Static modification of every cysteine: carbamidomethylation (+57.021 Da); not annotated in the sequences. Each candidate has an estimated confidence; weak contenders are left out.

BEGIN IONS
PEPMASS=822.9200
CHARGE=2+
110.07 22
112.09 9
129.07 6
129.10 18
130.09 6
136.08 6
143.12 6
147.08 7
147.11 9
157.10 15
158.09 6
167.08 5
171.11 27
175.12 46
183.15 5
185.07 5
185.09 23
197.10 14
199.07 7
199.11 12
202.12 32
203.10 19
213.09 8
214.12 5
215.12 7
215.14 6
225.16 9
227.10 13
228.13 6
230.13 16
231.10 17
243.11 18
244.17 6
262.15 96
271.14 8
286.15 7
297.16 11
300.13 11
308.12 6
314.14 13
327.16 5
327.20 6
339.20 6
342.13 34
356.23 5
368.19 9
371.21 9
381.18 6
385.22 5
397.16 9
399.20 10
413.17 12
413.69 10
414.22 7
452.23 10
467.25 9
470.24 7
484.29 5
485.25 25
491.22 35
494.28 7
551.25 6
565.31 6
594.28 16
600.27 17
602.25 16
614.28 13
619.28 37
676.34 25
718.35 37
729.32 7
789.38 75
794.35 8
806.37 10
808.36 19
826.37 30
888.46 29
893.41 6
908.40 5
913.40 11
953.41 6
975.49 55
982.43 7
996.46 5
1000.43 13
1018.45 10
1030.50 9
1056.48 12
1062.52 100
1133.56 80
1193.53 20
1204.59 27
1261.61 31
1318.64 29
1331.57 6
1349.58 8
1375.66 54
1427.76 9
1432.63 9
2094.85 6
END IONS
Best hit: IGVGGGAASSVAVQGGDSR
Assignment confidence: 99%
Mods: none
Calculated monoisotopic mass: 1643.8227 Da
Precursor mass error: +1.7 ppm
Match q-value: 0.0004
Peak identities: {"imm R-NH3": 112.09, "internal-GA": 129.07, "internal-GV-CO": 129.10, "a2": 143.12, "internal-GV": 157.10, "y1-NH3": 158.09, "b2": 171.11, "y1": 175.12, "internal-GVG": 214.12, "internal-VQ": 228.13, "internal-QGG": 243.11, "y2": 262.15, "internal-GVGG": 271.14, "b4": 327.20, "y5": 491.22, "b7-H2O": 494.28, "b8-H2O": 565.31, "y6-NH3": 602.25, "y6": 619.28, "y7": 718.35, "y8": 789.38, "y9": 888.46, "y10": 975.49, "y11": 1062.52, "y12": 1133.56, "y13": 1204.59, "y14": 1261.61, "y15": 1318.64, "y16": 1375.66}

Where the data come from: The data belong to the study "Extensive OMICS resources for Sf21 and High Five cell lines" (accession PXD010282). The study covers Spodoptera frugiperda and Trichoplusia ni. The sample: strain: Sf21; material: cells; extract: tryptic peptides, high pH reversed-phase prefractionated; method: MaxQuant Andromeda peak list, HCD FTMS. The enzyme used for digestion was trypsin. Fragments with a clear isotope pattern were recalculated as singly charged ions.